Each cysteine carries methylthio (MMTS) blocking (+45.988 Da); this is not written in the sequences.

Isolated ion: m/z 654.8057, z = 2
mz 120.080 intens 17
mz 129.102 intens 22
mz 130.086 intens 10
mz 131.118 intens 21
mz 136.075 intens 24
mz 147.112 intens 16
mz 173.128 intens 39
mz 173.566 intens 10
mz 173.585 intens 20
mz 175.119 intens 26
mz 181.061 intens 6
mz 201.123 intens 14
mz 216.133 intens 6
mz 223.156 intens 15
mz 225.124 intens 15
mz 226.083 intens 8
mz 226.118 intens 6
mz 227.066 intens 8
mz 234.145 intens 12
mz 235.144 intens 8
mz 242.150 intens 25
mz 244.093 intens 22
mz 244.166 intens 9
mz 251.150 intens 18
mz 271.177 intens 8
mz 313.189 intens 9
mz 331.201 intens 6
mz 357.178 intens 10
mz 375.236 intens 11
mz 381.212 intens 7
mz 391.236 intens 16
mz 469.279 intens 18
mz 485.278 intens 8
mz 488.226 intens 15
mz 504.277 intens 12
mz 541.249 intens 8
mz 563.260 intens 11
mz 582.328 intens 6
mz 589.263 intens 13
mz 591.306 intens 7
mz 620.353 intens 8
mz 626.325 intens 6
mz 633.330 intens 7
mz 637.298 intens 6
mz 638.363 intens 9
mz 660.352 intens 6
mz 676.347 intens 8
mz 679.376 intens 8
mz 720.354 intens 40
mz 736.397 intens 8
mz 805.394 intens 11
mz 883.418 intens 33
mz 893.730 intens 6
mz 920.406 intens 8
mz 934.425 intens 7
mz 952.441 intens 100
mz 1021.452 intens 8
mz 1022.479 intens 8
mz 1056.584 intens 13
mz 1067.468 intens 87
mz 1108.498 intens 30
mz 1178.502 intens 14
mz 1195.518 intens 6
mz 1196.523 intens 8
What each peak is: 175.12 = y1+, 563.26 = y4+, 676.35 = y5+, 805.39 = y6+, 920.41 = y7+, 1021.45 = y8+, 1108.50 = y9+, 201.12 = b2+, 488.23 = y3-H2O+, 173.13 = a2+
Likeliest peptide: SLSTDELGW[Oxidation]ER
Probability correct: 70%
Competing matches: none in contention
Observed mass: 1307.597 Da

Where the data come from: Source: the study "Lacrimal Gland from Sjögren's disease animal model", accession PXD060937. The sample originates from Mus musculus. The sample: material: lacrimal gland; strain: BALB/c; health: healthy control; time: 38 weeks of age; extract: urea lysate, S-Trap tryptic digest. Cleaved with trypsin. Instrument: Orbitrap Fusion ETD; fragmentation: HCD.